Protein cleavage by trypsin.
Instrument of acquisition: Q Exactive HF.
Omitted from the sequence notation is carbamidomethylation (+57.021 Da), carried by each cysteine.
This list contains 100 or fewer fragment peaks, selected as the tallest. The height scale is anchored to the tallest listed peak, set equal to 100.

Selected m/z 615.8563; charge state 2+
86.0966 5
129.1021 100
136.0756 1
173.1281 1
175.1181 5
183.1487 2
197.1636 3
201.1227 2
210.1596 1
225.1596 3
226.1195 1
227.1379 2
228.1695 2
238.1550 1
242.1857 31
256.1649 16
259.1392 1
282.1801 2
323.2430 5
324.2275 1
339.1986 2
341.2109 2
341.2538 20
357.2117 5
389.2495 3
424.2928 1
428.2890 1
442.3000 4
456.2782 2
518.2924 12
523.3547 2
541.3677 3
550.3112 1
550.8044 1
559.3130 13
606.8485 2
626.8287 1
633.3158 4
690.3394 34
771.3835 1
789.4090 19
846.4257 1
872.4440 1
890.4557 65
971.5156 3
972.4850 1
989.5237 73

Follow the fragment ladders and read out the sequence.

The precursor ion (m/z 615.8563, charge 2+) has a neutral mass of 1229.698 Da.

With water plus a proton (19.018) as the starting point, the y ladder from the C-terminus reads:
y1 175.1181: +156.1003 = R
y3 389.2495: +214.1314 = possibly L/I + T (order not shown)
y4 518.2924: +129.0429 = E
y5 633.3158: +115.0234 = D
y6 690.3394: +57.0236 = G
y7 789.4090: +99.0696 = V
y8 890.4557: +101.0467 = T
y9 989.5237: +99.0680 = V
Beyond the last y ion, up to the whole peptide (MH+): 241.18 = possibly K + L/I (order not shown)

b ions read from the N-terminal end; the starting point is a proton (1.007):
b2 242.1857: +241.1784 = possibly K + L/I (order not shown)
b3 341.2538: +99.0681 = V
b4 442.3000: +101.0462 = T
b5 541.3677: +99.0677 = V

These steps get as far as <241.1784>VTVGDE<214.1314>R, leaving the gaps open.

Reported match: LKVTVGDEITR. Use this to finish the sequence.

241.1784 = LK (calculated 241.179)
214.1314 = IT (calculated 214.132)
The whole peptide comes to 1229.698 Da, against 1229.698 measured.

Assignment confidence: confident
Ion assignments: 175.12 y1; 389.25 y3; 518.29 y4; 633.32 y5; 690.34 y6; 789.41 y7; 890.46 y8; 989.52 y9; 559.31 y10^2; 242.19 b2; 341.25 b3; 442.30 b4; 541.37 b5; 357.21 b7^2; 259.14 y2-17; 872.44 y8-18; 971.52 y9-18; 550.31 y10-18^2; 550.80 y10-17^2; 225.16 b2-17; 323.24 b3-18; 324.23 b3-17; 424.29 b4-18; 523.35 b5-18; 606.85 precursor-18^2; 173.13 internal VT-28; 201.12 internal VT; 228.17 internal KV; 428.29 internal KVTV; 86.10 immonium L/I